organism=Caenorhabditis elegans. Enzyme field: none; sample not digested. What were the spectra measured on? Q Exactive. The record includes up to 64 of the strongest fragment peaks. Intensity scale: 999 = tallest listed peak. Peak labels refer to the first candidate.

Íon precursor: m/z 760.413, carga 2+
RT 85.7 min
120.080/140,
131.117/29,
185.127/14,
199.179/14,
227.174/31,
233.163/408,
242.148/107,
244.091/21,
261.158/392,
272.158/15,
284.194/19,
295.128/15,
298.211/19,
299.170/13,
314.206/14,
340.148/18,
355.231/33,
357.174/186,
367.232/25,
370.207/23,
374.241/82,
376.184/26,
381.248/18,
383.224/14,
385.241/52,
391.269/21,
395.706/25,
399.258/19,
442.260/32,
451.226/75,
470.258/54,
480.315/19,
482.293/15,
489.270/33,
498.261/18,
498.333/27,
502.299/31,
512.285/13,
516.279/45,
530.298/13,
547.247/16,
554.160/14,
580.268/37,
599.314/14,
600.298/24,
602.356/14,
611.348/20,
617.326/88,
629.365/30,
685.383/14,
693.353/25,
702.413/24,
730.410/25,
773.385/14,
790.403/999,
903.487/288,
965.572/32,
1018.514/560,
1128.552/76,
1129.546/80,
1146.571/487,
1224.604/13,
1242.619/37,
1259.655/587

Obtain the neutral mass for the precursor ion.
In daltons, 1518.811, from (m/z − 1.00728) × 2.

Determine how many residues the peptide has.
Peptide length = 12 residues.

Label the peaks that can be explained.
| m/z | ion |
|---|---|
| 295.128 | y2 |
| 451.226 | y3 |
| 580.268 | y4 |
| 693.353 | y5 |
| 790.403 | y6 |
| 395.706 | y6²⁺ |
| 903.487 | y7 |
| 1018.514 | y8 |
| 1146.571 | y9 |
| 1259.655 | y10 |
| 261.158 | b2 |
| 374.241 | b3 |
| 502.299 | b4 |
| 617.326 | b5 |
| 730.410 | b6 |
| 773.385 | y6-NH3 |
| 1128.552 | y9-H2O |
| 1129.546 | y9-NH3 |
| 1242.619 | y10-NH3 |
| 599.314 | b5-H2O |
| 600.298 | b5-NH3 |
| 233.163 | a2 |
| 702.413 | a6 |
| 199.179 | int IL-CO |
| 227.174 | int IL |
| 242.148 | int LQ |
| 244.091 | int QD |
| 355.231 | int ILQ |
| 357.174 | int LQD |
| 470.258 | int ILQD |
| 120.080 | Imm-F |

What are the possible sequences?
{"FILQDLPLERFE": "secure, 99%"}

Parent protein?
Neuropeptide-Like Protein (nlp-82, G5EGM0), residues 21 to 32.

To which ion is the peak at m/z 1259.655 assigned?
mz=1259.655; ion=y10; description=the last 10 residues (LQDLPLERFE), charge 1+

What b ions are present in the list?
b2, b3, b4, b5 and b6.

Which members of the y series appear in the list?
y2, y3, y4, y5, y6, y7, y8, y9 and y10.